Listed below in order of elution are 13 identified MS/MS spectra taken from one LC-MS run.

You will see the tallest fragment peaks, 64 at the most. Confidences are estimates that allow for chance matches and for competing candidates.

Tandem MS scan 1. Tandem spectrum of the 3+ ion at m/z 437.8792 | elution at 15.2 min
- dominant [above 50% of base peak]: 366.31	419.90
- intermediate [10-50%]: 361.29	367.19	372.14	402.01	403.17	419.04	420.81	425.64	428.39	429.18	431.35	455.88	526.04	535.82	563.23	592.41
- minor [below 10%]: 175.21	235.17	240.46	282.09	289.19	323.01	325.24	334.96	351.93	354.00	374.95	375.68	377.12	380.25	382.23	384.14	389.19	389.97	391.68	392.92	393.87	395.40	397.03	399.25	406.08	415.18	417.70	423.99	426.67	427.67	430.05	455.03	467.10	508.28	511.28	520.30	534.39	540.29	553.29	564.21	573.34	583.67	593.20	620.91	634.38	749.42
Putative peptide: AGLSHSPVC[+57.0215]NGGR
Conf.: very high, 99%
Theoretical neutral mass: 1310.6150 Da
Order not shown by the fragments: A1-G2, S4-S6, P7-V8
Fragment matches: {"366.31": "b8-H2O^2+", "403.17": "y4", "592.41": "y11^2+", "535.82": "y10^2+", "563.23": "y5", "175.21": "y1", "564.21": "y5 iso1", "553.29": "b6", "749.42": "b8", "289.19": "y3"}

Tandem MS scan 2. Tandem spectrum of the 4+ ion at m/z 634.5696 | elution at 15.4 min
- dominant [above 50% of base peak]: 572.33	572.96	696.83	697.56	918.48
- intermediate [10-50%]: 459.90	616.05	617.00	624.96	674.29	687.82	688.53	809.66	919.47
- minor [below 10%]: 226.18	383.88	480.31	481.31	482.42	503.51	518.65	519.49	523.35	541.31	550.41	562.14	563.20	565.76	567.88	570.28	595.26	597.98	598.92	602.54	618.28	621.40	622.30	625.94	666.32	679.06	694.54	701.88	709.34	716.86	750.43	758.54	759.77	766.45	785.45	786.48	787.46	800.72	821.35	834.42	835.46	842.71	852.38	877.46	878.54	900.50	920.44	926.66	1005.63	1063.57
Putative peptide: EEEKPAPAPAKEDPKPAEAAASSSK
Conf.: very high, 99%
Theoretical neutral mass: 2534.2500 Da
From protein: Uncharacterized protein (CHLRE_11g478800v5, A0A2K3D8I4)
Order not shown by the fragments: E1-K4, P5-A6, P7-A8, P9-A10, E12-D13, P14-K15, E18-A19, A20-K25
Fragment matches: {"572.33": "y12^2+", "696.83": "b13^2+", "918.48": "y10", "687.82": "b13-H2O^2+", "459.90": "y10^2+", "919.47": "y10 iso1", "674.29": "y21^3+", "809.66": "b15^2+", "562.14": "y17^3+", "666.32": "b6-H2O", "750.43": "y8", "852.38": "b8", "694.54": "y14^2+", "821.35": "y9", "900.50": "y10-H2O", "758.54": "y15^2+", "550.41": "y6", "926.66": "y19^2+", "595.26": "b5-H2O"}

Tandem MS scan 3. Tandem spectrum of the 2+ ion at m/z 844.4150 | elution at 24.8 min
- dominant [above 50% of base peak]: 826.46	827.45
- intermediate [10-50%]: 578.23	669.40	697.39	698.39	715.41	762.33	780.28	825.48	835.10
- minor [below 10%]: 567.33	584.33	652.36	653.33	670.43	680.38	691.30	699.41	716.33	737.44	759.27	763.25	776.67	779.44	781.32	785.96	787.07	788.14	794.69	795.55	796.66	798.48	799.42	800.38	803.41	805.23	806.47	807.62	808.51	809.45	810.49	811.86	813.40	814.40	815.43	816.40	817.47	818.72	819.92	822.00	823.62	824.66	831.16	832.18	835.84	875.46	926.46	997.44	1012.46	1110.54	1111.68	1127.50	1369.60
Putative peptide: LTGSTTDHLAIGSDSGR
Conf.: very high, 99%
Theoretical neutral mass: 1686.8173 Da
From protein: Splicing factor 3B subunit 3 (CHLRE_08g372800v5, A0A2K3DHC5)
Order not shown by the fragments: L1-T6, G12-D14, S15-R17
Fragment matches: {"762.33": "y8", "578.23": "y6", "813.40": "b8", "1110.54": "b11", "814.40": "b8 iso1", "1012.46": "y10", "691.30": "y7", "997.44": "b10", "875.46": "y9", "926.46": "b9", "1369.60": "b14", "763.25": "y8 iso1", "1111.68": "b11 iso1", "1127.50": "y11"}

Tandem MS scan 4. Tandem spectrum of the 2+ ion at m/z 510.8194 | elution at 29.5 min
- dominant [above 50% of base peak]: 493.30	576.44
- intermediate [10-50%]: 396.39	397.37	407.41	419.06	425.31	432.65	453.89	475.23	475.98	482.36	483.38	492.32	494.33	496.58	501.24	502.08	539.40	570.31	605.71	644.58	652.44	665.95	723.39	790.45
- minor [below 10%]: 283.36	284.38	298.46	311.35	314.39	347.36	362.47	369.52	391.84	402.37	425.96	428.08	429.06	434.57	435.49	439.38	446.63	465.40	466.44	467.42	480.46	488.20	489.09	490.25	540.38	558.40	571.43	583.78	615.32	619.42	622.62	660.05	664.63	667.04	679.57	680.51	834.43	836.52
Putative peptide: AILAIHNLR
Conf.: very high, 99%
Theoretical neutral mass: 1019.6240 Da
From protein: Starch synthase catalytic domain-containing protein (CHLRE_04g215150v5, A0A2K3DTR9)
Order not shown by the fragments: A1-I2, N7-R9
Fragment matches: {"502.08": "p-H2O^2+", "419.06": "y7^2+", "539.40": "y4", "482.36": "b5", "652.44": "y5", "723.39": "y6", "836.52": "y7", "402.37": "y3", "619.42": "b6", "540.38": "y4 iso1"}

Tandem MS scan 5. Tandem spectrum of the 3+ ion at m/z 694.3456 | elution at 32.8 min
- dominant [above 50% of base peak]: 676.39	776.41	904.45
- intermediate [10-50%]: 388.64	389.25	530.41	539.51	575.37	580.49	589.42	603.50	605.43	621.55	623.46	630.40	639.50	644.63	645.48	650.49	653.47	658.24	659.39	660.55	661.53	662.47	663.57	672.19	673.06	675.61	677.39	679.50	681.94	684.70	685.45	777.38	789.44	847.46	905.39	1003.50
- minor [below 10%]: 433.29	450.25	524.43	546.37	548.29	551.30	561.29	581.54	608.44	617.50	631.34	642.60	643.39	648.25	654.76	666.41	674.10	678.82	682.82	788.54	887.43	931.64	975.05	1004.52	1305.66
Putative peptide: REFKVEC[+57.0215]EVGAPQVNYR
Conf.: very high, 99%
Theoretical neutral mass: 2080.0160 Da
From protein: Elongation factor G, chloroplastic (CHLRE_02g076250v5, A0A2K3E076)
Order not shown by the fragments: E2-F3, V5-E6, C7-E8, V14-R17
Fragment matches: {"776.41": "y6", "904.45": "y8", "653.47": "b11^2+", "777.38": "y6 iso1", "905.39": "y8 iso1", "589.42": "b9^2+", "847.46": "y7", "789.44": "b6", "1003.50": "y9", "580.49": "b9-H2O^2+", "679.50": "y5", "1305.66": "b11", "1004.52": "y9 iso1", "643.39": "b5-NH3", "642.60": "y16^3+", "561.29": "b4", "551.30": "y4", "433.29": "b3", "887.43": "y8-NH3"}

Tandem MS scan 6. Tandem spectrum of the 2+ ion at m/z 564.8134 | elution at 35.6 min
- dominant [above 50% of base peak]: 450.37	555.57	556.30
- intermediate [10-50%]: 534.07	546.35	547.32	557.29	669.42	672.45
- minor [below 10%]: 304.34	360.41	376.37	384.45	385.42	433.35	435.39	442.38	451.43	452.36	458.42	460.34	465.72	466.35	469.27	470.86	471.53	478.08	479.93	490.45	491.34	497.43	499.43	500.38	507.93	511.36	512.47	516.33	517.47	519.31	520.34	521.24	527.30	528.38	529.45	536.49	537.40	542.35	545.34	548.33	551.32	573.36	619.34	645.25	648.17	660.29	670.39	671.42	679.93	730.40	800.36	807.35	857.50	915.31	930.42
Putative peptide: LGTGMLPVQGR
Conf.: very high, 99%
Theoretical neutral mass: 1127.6121 Da
From protein: Argonaute-like protein (CHLRE_04g214250v5, A0A2K3DTU5)
Order not shown by the fragments: L1-G2, P7-R11
Fragment matches: {"556.30": "y5", "555.57": "p-H2O^2+", "669.42": "y6", "557.29": "y5 iso1", "442.38": "y4-NH3 or b5-H2O", "479.93": "y9^2+", "470.86": "y9-H2O^2+", "460.34": "b5", "857.50": "y8", "800.36": "y7", "573.36": "b6"}

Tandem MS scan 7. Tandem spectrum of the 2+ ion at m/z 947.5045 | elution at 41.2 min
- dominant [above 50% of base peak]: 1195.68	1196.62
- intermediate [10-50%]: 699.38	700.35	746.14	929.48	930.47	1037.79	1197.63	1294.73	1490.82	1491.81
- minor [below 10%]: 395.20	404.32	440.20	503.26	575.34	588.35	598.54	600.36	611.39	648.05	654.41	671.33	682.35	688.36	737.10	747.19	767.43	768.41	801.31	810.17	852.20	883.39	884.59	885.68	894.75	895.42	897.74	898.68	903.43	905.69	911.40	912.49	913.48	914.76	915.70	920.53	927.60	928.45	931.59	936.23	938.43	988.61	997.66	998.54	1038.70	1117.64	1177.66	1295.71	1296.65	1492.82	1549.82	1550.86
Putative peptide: GFAQPVVPTPNPATATPTK
Conf.: high, 90%
Theoretical neutral mass: 1892.9996 Da
From protein: Uncharacterized protein (CHLRE_17g720450v5, A0A2K3CQA7)
Order not shown by the fragments: G1-A3, P5-V6, P8-T9, P10-T16, P17-K19
Fragment matches: {"1195.68": "y12", "1196.62": "y12 iso1", "699.38": "b7", "746.14": "y15^2+", "1490.82": "y15", "1491.81": "y15 iso1", "1294.73": "y13", "700.35": "b7 iso1", "1295.71": "y13 iso1", "997.66": "y10", "682.35": "b7-NH3", "810.17": "y16^2+", "598.54": "y12^2+", "883.39": "y9-NH3", "648.05": "y13^2+", "1549.82": "b16", "404.32": "b4", "1550.86": "b16 iso1", "998.54": "y10 iso1"}

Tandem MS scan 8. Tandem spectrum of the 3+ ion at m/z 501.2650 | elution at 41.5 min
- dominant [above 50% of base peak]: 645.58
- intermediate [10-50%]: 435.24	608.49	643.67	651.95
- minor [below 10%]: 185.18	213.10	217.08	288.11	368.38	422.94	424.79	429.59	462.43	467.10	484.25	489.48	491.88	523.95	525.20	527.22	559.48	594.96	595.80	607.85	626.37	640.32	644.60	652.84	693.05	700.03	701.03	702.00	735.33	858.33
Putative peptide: VITAASDFAVWHGK
Conf.: very high, 99%
Theoretical neutral mass: 1500.7725 Da
From protein: ATP-dependent Clp protease ATP-binding subunit CLPT4, chloroplastic (CLPT4, A8J353)
Order not shown by the fragments: A5-D7, F8-V10, W11-K14
Fragment matches: {"645.58": "y12^2+", "608.49": "y5-H2O", "559.48": "y10^2+", "594.96": "y11^2+", "213.10": "b2", "185.18": "a2", "702.00": "y13^2+", "693.05": "y13-H2O^2+", "422.94": "y7^2+", "527.22": "y4"}

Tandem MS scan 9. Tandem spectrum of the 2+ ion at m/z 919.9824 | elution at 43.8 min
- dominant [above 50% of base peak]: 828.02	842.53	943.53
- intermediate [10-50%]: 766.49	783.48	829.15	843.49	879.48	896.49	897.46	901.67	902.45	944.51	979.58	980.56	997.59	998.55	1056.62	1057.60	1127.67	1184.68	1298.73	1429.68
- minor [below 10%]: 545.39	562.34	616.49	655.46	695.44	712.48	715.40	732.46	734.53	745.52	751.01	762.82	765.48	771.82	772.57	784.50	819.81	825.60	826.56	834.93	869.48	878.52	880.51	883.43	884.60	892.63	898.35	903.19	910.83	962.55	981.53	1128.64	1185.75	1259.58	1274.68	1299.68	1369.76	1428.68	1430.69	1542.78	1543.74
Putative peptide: AVVEAANGALTPEADAALR
Conf.: very high, 99%
Theoretical neutral mass: 1837.9534 Da
From protein: Glutamate dehydrogenase (gdh, Q7XXT3)
Order not shown by the fragments: V3-A5, D15-R19
Fragment matches: {"842.53": "y8", "943.53": "y9", "997.59": "b11", "1056.62": "y10", "843.49": "y8 iso1", "896.49": "b10", "944.51": "y9 iso1", "1184.68": "y12", "980.56": "b11-NH3", "783.48": "b9", "879.48": "b10-NH3", "766.49": "b9-NH3", "998.55": "b11 iso1", "979.58": "b11-H2O", "897.46": "b10 iso1", "1057.60": "y10 iso1", "1298.73": "y13", "1127.67": "y11", "1185.75": "y12 iso1", "878.52": "b10-H2O", "712.48": "b8", "1299.68": "y13 iso1", "884.60": "y18^2+", "1369.76": "y14", "655.46": "b7", "880.51": "b10-NH3 iso1", "981.53": "b11-NH3 iso1", "765.48": "b9-H2O", "1128.64": "y11 iso1", "545.39": "y5", "695.44": "b8-NH3", "784.50": "b9 iso1", "834.93": "y17^2+", "616.49": "y6", "745.52": "y7"}

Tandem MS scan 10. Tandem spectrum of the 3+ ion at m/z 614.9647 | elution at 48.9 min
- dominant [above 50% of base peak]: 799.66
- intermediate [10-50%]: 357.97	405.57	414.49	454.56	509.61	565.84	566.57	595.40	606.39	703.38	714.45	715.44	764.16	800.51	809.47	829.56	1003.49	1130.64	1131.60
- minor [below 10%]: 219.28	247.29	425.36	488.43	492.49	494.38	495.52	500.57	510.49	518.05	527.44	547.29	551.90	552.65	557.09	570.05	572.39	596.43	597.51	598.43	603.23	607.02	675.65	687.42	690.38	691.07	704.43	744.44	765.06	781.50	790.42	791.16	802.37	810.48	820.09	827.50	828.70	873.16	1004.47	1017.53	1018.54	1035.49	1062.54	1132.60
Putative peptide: VSPLHTYTYWTFDGR
Conf.: high, 85%
Other possibilities: something unlisted [very low, 15%]
Theoretical neutral mass: 1841.8737 Da
From protein: Copper-containing nitrite reductase (CHLRE_08g360550v5, A0A2K3DGH0)
Order not shown by the fragments: V1-S2, P3-Y9, F12-R15
Fragment matches: {"595.40": "y5", "828.70": "y13^2+", "494.38": "y4", "781.50": "y6", "1062.54": "b9", "596.43": "y5 iso1"}

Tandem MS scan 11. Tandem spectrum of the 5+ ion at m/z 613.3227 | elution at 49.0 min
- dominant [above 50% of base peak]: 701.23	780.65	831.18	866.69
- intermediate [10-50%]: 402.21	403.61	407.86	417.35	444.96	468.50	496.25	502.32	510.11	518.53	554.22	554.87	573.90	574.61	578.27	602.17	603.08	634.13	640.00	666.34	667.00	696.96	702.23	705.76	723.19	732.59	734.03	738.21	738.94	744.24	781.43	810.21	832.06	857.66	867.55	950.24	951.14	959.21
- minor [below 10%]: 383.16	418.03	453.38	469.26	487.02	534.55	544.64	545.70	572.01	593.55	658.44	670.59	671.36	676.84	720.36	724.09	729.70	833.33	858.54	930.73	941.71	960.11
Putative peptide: IMIHQPLGGAQGQATDIEIQANEILHHK
Conf.: very high, 99%
Theoretical neutral mass: 3061.5767 Da
From protein: ATP-dependent Clp protease proteolytic subunit (CHLRE_12g486100v5, A8IL21)
Order not shown by the fragments: I1-P6, G8-Q11, G12-A14, I17-K28
Fragment matches: {"831.18": "y14^2+", "866.69": "y15^2+ or b17^2+", "780.65": "y13^2+", "666.34": "b13^2+ or y11^2+", "573.90": "b11^2+", "857.66": "b17-H2O^2+ or y15-H2O^2+", "959.21": "y17^2+", "417.35": "b7^2+", "810.21": "b16^2+", "833.33": "b7", "720.36": "b6"}

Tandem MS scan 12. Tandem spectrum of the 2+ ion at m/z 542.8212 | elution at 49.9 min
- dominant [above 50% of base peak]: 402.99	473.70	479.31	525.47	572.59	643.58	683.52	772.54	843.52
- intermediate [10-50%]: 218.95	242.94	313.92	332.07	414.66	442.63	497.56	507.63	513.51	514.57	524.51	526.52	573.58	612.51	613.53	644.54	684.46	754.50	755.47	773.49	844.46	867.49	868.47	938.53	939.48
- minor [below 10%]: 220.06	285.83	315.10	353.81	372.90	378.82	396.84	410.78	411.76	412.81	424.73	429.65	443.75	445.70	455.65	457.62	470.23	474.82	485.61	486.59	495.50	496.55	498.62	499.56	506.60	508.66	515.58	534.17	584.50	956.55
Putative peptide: GAIAEAVAALAK
Conf.: very high, 99%
Theoretical neutral mass: 1083.6288 Da
From protein: tripeptidyl-peptidase II (CHLRE_16g675350v5, A0A2K3CVF8)
Order not shown by the fragments: G1-I3
Fragment matches: {"772.54": "y8", "843.52": "y9", "683.52": "b8", "643.58": "y7", "473.70": "y5", "572.59": "y6", "612.51": "b7", "513.51": "b6", "867.49": "b10", "844.46": "y9 iso1", "754.50": "b9", "773.49": "y8 iso1", "938.53": "b11", "684.46": "b8 iso1", "644.54": "y7 iso1", "868.47": "b10 iso1", "573.58": "y6 iso1", "939.48": "b11 iso1", "755.47": "b9 iso1", "613.53": "b7 iso1", "474.82": "y5 iso1", "534.17": "p-H2O^2+", "495.50": "b6-H2O", "584.50": "a7"}

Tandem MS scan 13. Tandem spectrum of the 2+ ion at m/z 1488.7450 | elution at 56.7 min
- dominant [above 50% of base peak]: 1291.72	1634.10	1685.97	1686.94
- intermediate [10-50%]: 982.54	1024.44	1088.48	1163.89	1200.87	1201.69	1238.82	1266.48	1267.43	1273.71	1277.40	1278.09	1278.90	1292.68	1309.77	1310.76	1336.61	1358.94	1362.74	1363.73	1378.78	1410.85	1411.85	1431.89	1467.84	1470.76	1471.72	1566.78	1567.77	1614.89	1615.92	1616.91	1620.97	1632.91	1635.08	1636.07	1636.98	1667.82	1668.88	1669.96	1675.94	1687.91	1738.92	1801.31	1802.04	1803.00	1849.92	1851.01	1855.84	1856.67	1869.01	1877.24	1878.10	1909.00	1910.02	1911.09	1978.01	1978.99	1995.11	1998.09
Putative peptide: FLHDVVTAVQQATGFAPGLYQGDELDGK
Conf.: high, 90%
Theoretical neutral mass: 2975.4665 Da
From protein: TRAF3-interacting protein 1 (CHLRE_11g467739v5, A8JBY2)
Order not shown by the fragments: F1-L2, H3-V9, P17-L19, Y20-K28
Fragment matches: {"1291.72": "y12", "1685.97": "b16", "1686.94": "b16 iso1", "1292.68": "y12 iso1", "1362.74": "y13", "1614.89": "b15", "1667.82": "y16", "1615.92": "b15 iso1", "1363.73": "y13 iso1", "1309.77": "b12", "1410.85": "b13", "982.54": "b9", "1566.78": "y15", "1738.92": "y17", "1567.77": "y15 iso1", "1995.11": "y19", "1358.94": "y26^2+", "1978.99": "y19-NH3 iso1", "1978.01": "y19-NH3", "1024.44": "y9", "1273.71": "y12-H2O", "1849.92": "y18-NH3", "1238.82": "b11", "1467.84": "b14", "1851.01": "y18-NH3 iso1", "1310.76": "b12 iso1"}

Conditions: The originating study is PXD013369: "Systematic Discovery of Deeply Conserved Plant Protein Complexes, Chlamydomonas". Origin (species): Chlamydomonas reinhardtii. The sample: run type: fraction series; material: whole cells; fraction: 50. The sample was digested using trypsin. Frag. method: CID. The fragment scans are low resolution (about ±0.5 m/z).